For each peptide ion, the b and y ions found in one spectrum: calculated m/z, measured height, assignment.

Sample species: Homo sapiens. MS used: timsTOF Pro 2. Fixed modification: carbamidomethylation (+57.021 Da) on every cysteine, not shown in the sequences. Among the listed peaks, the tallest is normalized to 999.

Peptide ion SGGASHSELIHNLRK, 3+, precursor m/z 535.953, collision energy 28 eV
273.119 407 b_4
334.204 510 y_5++
413.688 605 b_9++
416.298 294 y_3
447.288 622 y_7++
497.210 246 b_6
530.341 715 y_4
538.760 421 b_11++
555.325 503 y_9++
584.242 400 b_7
595.781 445 b_12++
623.854 304 y_10++
667.370 455 y_11++
667.400 99 y_5
702.889 999 y_12++
713.285 424 b_8
731.400 438 y_13++
759.910 626 y_14++
780.484 198 y_6
826.369 304 b_9
893.568 240 y_7
939.453 482 b_10
1022.611 414 y_8
1076.512 181 b_11
1109.643 38 y_9

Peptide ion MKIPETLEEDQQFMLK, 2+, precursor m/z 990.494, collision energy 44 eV
373.227 999 b_3
1167.535 673 y_9
1186.566 963 b_10
1381.667 858 y_11
1607.762 411 y_13

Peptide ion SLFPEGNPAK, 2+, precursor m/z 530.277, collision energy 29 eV
315.203 215 y_3
348.192 271 b_3
486.267 428 y_5
615.310 404 y_6
712.362 999 y_7
745.352 298 b_7
859.431 306 y_8

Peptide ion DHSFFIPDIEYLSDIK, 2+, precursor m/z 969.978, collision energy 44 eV
260.197 699 y_2
340.125 999 b_3
487.194 683 b_4
575.340 500 y_5
634.262 526 b_5
747.346 599 b_6
980.530 431 y_8
1095.557 531 y_9
1192.610 294 y_10
1201.552 305 b_10
1305.694 479 y_11
1364.616 431 b_11
1452.762 515 y_12

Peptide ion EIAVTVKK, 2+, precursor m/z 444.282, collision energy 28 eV
243.134 247 b_2
275.208 270 y_2
314.171 161 b_3
374.276 343 y_3
413.239 237 b_4
475.324 619 y_4
574.392 296 y_5
645.429 999 y_6
758.513 241 y_7

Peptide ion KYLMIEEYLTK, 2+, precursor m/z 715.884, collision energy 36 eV
405.250 639 b_3
524.308 686 y_4
536.290 506 b_4
649.374 186 b_5
653.350 999 y_5
778.417 446 b_6
782.393 693 y_6
895.477 619 y_7
907.459 539 b_7
1026.518 859 y_8
1139.602 826 y_9
1302.665 320 y_10